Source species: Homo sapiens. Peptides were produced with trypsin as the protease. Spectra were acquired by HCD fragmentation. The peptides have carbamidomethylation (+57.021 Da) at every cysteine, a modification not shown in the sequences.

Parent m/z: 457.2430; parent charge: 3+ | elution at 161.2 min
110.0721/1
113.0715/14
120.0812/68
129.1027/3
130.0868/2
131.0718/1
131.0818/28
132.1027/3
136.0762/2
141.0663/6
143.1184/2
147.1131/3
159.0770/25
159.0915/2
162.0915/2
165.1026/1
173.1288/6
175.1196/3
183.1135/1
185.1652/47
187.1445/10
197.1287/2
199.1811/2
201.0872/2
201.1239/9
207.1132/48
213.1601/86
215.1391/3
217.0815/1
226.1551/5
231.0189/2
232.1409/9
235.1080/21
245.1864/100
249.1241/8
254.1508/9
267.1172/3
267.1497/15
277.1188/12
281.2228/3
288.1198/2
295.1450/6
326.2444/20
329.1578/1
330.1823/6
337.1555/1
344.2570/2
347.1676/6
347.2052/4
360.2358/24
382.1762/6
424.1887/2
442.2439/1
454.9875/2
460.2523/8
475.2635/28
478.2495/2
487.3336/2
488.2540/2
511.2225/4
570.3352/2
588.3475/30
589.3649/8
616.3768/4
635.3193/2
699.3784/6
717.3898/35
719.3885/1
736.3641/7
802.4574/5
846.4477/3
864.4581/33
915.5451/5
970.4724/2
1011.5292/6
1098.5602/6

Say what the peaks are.
147.11 y1+
360.24 y3+
475.26 y4+
588.35 y5+
717.39 y6+
864.46 y7+
1011.53 y8+
1098.56 y9+
159.08 b2+
129.10 y1-H2O+
130.09 y1-NH3+
570.34 y5-H2O+
699.38 y6-H2O+
846.45 y7-H2O+
141.07 b2-H2O+
254.15 b3-H2O+
488.25 b5-H2O+
635.32 b6-H2O+
131.08 a2+
329.16 DGR internal
382.18 SFF internal
424.19 FFE internal
442.24 IDGR internal
511.22 SFFE internal
120.08 imm(F)

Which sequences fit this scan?
#1 GTISFFEIDGRK, confident

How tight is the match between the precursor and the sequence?
Against the calculated m/z of 457.2419, the error is +2.5 ppm.

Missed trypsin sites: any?
Cleavage did not occur after R11; the total is 1.